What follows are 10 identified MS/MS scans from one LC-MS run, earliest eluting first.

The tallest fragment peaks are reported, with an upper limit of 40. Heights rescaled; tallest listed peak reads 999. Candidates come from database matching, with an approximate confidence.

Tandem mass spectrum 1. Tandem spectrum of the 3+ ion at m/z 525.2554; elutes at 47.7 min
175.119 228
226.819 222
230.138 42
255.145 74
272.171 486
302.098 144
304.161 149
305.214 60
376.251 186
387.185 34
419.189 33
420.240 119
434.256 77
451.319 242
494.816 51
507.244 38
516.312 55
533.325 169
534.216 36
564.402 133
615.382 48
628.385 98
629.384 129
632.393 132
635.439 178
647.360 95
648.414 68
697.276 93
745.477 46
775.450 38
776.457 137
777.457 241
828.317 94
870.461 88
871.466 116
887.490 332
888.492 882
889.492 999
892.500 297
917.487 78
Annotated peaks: y1 175.119 | y2 304.161 | y3 419.189 | y4 534.216 | y5 697.276 | y6 828.317 | b1 376.251 | b4 647.360 | cleaved tag 305.214
Peptide call: [TMTpro]-APSSVMYDDER
Confidence in the match: 90%
Chemical formula: C60[13C]7H105N15[15N]2O24S
Explained intensity: 14%
Cleavages seen: 8 of 10

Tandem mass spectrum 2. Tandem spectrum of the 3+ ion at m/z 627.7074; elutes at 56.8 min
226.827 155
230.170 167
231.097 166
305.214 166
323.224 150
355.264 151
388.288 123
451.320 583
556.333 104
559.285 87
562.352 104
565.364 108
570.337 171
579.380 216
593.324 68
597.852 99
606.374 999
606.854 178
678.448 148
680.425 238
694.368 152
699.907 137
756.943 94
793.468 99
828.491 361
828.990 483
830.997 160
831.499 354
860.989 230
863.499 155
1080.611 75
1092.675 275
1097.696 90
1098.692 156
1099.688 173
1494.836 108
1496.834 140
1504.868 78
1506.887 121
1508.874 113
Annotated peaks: y1 451.320 | y2 565.364 | y3 678.448 | y4 793.468 | b5-H2O++ 593.324 | precursor-CH4SO+++ 606.374 | cleaved tag 305.214
Peptide call: [TMTpro]-K[TMTpro]M[Oxidation]GFDLNK[TMTpro]
Confidence in the match: 90%
Chemical formula: C66[13C]21H144N14[15N]6O22S
Explained intensity: 28%
Cleavages seen: 4 of 7

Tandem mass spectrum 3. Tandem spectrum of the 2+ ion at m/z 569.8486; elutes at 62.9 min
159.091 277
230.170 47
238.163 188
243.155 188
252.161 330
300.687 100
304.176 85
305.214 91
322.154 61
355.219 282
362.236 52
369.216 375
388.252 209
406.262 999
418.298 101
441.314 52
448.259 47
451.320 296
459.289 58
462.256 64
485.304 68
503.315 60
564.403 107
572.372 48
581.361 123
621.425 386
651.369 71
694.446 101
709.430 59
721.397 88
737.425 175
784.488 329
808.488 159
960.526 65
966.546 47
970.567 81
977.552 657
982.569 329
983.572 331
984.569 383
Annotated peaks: y6 721.397 | b1 418.298 | b2 581.361 | b3 694.446 | b4 808.488 | cleaved tag 305.214
Peptide call: [TMTpro]-IYLNVGR
Confidence in the match: 90%
Chemical formula: C46[13C]7H88N12[15N]2O13
Explained intensity: 9%
Cleavages seen: 4 of 6
Probably co-isolated: [TMTpro]-TPPHWYGLK[TMTpro] (3+), giving y1 451.320 | b2 503.315 | y2 564.403 | y3 621.425 | b4 737.425 | y4 784.488 | y5 970.567

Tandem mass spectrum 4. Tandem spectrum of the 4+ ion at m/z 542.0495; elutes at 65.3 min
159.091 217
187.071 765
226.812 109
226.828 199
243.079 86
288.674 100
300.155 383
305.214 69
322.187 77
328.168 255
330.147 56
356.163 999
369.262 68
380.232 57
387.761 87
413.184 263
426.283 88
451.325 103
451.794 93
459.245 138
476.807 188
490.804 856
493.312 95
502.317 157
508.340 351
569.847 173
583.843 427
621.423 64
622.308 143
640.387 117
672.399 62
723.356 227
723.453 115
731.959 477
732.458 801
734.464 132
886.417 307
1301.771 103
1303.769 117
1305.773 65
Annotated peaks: y2 322.187 | y3 459.245 | y4 622.308 | y5 723.356 | y6 886.417 | b1++ 369.262 | b2++ 426.283 | b3++ 490.804 | b4++ 583.843 | b5++ 640.387 | immonium W 159.091 | cleaved tag 305.214
Peptide call: [TMTpro]-K[TMTpro]NEWIYTYHFR
Confidence in the match: 99%
Chemical formula: C91[13C]14H151N21[15N]4O24
Explained intensity: 30%
Cleavages seen: 9 of 10

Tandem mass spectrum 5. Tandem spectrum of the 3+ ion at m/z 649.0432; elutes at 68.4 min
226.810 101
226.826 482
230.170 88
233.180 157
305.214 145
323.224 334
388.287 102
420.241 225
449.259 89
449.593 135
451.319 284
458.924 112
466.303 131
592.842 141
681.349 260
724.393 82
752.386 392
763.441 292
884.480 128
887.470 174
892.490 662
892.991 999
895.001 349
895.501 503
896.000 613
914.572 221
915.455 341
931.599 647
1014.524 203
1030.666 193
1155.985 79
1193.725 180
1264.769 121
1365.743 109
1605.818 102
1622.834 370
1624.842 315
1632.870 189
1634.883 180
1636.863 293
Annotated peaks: y5 931.599 | y5++ 466.303 | y6 1030.666 | y7 1193.725 | y8 1264.769 | y10++ 763.441 | b1 420.241 | b3 681.349 | b4 752.386 | b5 915.455 | b6 1014.524 | y5-NH3 914.572 | a4 724.393 | cleaved tag 305.214
Peptide call: [TMTpro]-DFNAYVPNLK[TMTpro]R
Confidence in the match: 99%
Chemical formula: C77[13C]14H143N19[15N]4O23
Explained intensity: 33%
Cleavages seen: 5 of 10

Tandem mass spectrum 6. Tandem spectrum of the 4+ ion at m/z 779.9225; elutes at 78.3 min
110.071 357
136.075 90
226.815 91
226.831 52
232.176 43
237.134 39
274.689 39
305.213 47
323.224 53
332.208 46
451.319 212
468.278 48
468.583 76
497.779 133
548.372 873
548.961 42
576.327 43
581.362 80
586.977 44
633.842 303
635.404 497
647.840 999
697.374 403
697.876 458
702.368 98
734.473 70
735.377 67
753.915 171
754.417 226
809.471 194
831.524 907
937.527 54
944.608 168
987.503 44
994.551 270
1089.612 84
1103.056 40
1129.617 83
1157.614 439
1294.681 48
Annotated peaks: y1 451.319 | y2 548.372 | y2++ 274.689 | y3 635.404 | b3++ 332.208 | b9++ 576.327 | b11++ 702.368 | b11+++ 468.583 | b13+++ 548.961 | b14+++ 586.977 | b16++ 987.503 | b18-NH3++ 1103.056 | immonium H 110.071 | cleaved tag 305.213
Peptide call: [TMTpro]-RTTGGGAVFHDLQNTNFTFLSPK[TMTpro]
Confidence in the match: 90%
Chemical formula: C128[13C]14H220N34[15N]4O40
Explained intensity: 31%
Cleavages seen: 9 of 22
Probably co-isolated: [TMTpro]-YLLDQGYHVIPVSPK[TMTpro] (3+), giving b2 581.362 | y4 734.473 | b4 809.471 | y5 831.524 | b5 937.527 | y6 944.608 | b6 994.551 | b7 1157.614

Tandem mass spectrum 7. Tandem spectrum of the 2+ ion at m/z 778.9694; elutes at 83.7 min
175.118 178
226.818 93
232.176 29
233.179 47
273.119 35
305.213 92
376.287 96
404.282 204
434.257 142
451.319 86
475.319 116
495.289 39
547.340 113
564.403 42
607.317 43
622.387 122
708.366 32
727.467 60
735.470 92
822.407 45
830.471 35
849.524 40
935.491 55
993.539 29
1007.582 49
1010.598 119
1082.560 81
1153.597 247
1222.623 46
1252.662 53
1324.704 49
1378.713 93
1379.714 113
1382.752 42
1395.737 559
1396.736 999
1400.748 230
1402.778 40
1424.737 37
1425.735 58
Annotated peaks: y1 451.319 | y2 564.403 | y3 727.467 | y5 1010.598 | b1 434.257 | b2 547.340 | b4 830.471 | b5 993.539 | cleaved tag 305.213
Peptide call: [TMTpro]-ELPWYLK[TMTpro]
Confidence in the match: 90%
Chemical formula: C64[13C]14H119N11[15N]4O17
Explained intensity: 15%
Cleavages seen: 5 of 6
Probably co-isolated: [TMTpro]-VAFINTGFLDR (2+), giving y1 175.118 | b2 475.319 | y5 607.317 | b3 622.387 | y6 708.366 | b4 735.470 | y7 822.407 | y8 935.491 | b7 1007.582 | y9 1082.560 | y10 1153.597

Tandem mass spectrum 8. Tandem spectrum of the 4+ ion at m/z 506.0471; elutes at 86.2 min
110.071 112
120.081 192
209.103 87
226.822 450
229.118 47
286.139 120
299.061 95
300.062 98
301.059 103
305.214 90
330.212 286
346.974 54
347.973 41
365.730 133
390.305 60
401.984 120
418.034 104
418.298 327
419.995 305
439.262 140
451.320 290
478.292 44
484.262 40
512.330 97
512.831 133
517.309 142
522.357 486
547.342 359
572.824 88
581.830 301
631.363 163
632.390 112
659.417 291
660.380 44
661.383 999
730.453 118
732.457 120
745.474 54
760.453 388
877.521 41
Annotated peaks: y1 451.320 | y2 522.357 | y3 659.417 | y3++ 330.212 | y4 730.453 | y4++ 365.730 | y5 877.521 | y5++ 439.262 | y7++ 517.309 | y8++ 581.830 | y9++ 631.363 | b1 418.298 | b2 547.342 | b3 661.383 | b4 760.453 | y8-H2O++ 572.824 | a1 390.305 | a4 732.457 | int(AH) 209.103 | int(VE) 229.118 | int(VEG) 286.139 | immonium H 110.071 | immonium F 120.081 | cleaved tag 305.214
Peptide call: [TMTpro]-LENVVEGVFAHAK[TMTpro]
Confidence in the match: 99%
Chemical formula: C80[13C]14H151N19[15N]4O25
Explained intensity: 74%
Cleavages seen: 11 of 12

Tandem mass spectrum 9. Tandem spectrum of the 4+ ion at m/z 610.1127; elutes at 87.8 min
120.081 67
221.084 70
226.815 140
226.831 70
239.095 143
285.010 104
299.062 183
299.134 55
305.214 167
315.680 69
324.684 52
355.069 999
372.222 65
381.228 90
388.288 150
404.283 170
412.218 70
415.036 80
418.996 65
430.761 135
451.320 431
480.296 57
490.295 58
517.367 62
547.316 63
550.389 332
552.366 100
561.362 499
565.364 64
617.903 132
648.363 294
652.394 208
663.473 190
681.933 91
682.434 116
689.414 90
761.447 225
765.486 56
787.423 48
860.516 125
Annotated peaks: y1 451.320 | y2 550.389 | y3 663.473 | b3 547.316 | b4 648.363 | b5 761.447 | b6 860.516 | int(PSN) 299.134 | int(PSNI) 412.218 | immonium F 120.081 | cleaved tag 305.214
Peptide call: [TMTpro]-AGNTLVVAFADPSNIIVK[TMTpro]
Confidence in the match: 90%
Chemical formula: C99[13C]14H187N23[15N]4O31
Explained intensity: 33%
Cleavages seen: 7 of 17

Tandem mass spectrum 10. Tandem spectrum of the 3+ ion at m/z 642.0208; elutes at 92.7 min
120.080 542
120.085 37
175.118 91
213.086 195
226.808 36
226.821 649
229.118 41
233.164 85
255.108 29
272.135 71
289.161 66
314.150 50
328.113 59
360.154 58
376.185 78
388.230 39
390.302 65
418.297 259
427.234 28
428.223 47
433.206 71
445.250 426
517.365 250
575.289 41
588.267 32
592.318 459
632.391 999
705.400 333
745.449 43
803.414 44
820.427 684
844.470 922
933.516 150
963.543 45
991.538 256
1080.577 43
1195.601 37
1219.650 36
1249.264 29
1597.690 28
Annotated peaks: y1 175.118 | y2 289.161 | y3 388.230 | y4 445.250 | y5 592.318 | y6 705.400 | y7 820.427 | y8 933.516 | y9 1080.577 | y10 1195.601 | b1 418.297 | b2 517.365 | b3 632.391 | b5 844.470 | b6 991.538 | b8 1219.650 | y2-NH3 272.135 | y4-NH3 428.223 | y5-NH3 575.289 | a1 390.302 | a6 963.543 | int(DP) 213.086 | int(ID) 229.118 | int(DPD) 328.113 | int(PDF) 360.154 | int(DFI) 376.185 | int(DLFG) 433.206 | int(PDFID) 588.267 | immonium F 120.080
Peptide call: [TMTpro]-LVDPDFIDLFGVNR
Confidence in the match: 99%
Chemical formula: C83[13C]7H139N19[15N]2O25
Explained intensity: 86%
Cleavages seen: 13 of 13

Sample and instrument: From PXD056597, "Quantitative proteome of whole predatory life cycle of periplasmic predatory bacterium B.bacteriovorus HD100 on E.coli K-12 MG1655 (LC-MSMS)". The biological source of the sample is Bdellovibrio bacteriovorus HD100. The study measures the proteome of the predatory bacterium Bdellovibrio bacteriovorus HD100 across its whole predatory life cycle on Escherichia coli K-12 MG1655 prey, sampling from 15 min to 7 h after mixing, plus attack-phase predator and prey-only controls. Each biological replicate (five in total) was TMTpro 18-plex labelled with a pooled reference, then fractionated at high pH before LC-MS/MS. The protein sample was treated with trypsin for digestion. Measurements were performed with Orbitrap Fusion Lumos as the instrument.